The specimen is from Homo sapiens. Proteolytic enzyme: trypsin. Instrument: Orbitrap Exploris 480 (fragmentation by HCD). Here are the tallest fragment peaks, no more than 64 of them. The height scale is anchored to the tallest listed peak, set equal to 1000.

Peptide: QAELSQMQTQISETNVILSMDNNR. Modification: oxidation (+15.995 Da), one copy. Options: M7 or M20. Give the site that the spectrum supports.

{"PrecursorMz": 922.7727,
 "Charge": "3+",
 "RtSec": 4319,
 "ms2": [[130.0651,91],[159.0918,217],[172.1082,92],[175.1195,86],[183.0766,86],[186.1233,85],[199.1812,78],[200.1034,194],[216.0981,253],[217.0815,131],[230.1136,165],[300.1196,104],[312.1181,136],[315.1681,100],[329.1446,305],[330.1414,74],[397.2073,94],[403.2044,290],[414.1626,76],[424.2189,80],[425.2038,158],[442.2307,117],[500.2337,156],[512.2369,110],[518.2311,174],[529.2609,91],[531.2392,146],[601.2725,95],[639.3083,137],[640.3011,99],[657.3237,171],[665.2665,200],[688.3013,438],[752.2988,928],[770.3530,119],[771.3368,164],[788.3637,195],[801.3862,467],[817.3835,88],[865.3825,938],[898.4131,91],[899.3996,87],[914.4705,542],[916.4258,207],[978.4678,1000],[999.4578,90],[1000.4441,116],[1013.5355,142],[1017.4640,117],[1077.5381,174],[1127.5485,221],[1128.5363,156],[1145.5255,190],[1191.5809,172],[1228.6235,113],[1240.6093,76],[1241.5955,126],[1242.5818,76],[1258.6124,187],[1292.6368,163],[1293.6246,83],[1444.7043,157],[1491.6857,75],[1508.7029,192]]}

The fragment evidence, y6 at 752.2988, y7 at 865.3825 and y8 at 978.4678, agrees with M20 but not with M7. The modification lies on M20, hence QAELSQMQTQISETNVILSM[Oxidation]DNNR.

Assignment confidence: 99%
Matched peaks:
- y1, 175.1195
- y3, 403.2044
- y4, 518.2311
- y5, 665.2665
- y6, 752.2988
- y7, 865.3825
- y8, 978.4678
- y9, 1077.5381
- y10, 1191.5809
- y11, 1292.6368
- y13, 1508.7029
- b2, 200.1034
- b3, 329.1446
- b4, 442.2307
- b5, 529.2609
- b6, 657.3237
- b7, 788.3637
- b8, 916.4258
- b9, 1017.4640
- b10, 1145.5255
- b11, 1258.6124
- y5-CH4SO, 601.2725
- y6-CH4SO, 688.3013
- y7-CH4SO, 801.3862
- y8-CH4SO, 914.4705
- y9-CH4SO, 1013.5355
- y11-CH4SO, 1228.6235
- y13-CH4SO, 1444.7043
- y13-NH3, 1491.6857
- b2-NH3, 183.0766
- b3-NH3, 312.1181
- b4-H2O, 424.2189
- b4-NH3, 425.2038
- b5-NH3, 512.2369
- b6-H2O, 639.3083
- b6-NH3, 640.3011
- b7-H2O, 770.3530
- b7-NH3, 771.3368
- b8-H2O, 898.4131
- b8-NH3, 899.3996
- b9-H2O, 999.4578
- b9-NH3, 1000.4441
- b11-H2O, 1240.6093
- b11-NH3, 1241.5955
- a2, 172.1082
- int. SQ, 216.0981
- int. SE, 217.0815
- int. QT, 230.1136
- int. TNV, 315.1681